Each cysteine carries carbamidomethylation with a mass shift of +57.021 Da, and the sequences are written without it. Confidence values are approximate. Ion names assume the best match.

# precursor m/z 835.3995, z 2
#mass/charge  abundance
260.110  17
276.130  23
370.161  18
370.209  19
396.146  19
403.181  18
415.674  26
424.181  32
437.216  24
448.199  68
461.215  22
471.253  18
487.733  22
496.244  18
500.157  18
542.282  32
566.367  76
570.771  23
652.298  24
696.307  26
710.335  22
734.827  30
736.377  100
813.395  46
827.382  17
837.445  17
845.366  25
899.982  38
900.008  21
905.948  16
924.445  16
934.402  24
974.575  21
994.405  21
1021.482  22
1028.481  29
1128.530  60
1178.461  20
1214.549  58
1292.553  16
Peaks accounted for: y3 +N(deam)FR at 437.216 | y5 +WI at 736.377 | y7 +YE at 1028.481 | y9 +GE at 1214.549 | b8 at 934.402 | b5-NH3 at 496.244
Sequence: LVDQGEYEWIN(deam)FR (tentative)

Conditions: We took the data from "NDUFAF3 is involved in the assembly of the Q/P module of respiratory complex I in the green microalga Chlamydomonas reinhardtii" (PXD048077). Material from Chlamydomonas reinhardtii was analysed. The study asks how mitochondrial complex I, including the ferredoxin bridge and carbonic anhydrase domain, is assembled in Chlamydomonas reinhardtii, focusing on the assembly factor NDUFAF3. Mitochondria from a strain with C-terminally 3xFLAG-tagged NDUFAF3 were used for anti-FLAG immunoprecipitations, compared with wild-type mitochondria. Protein G immunoprecipitations with or without TYKY antibodies were also run, and interacting proteins were identified by mass spectrometry. Conditions of this sample: material: purified mitochondria; extract: immunoprecipitation eluate. The protein sample was treated with trypsin for digestion. Measurements were performed with Q Exactive as the instrument.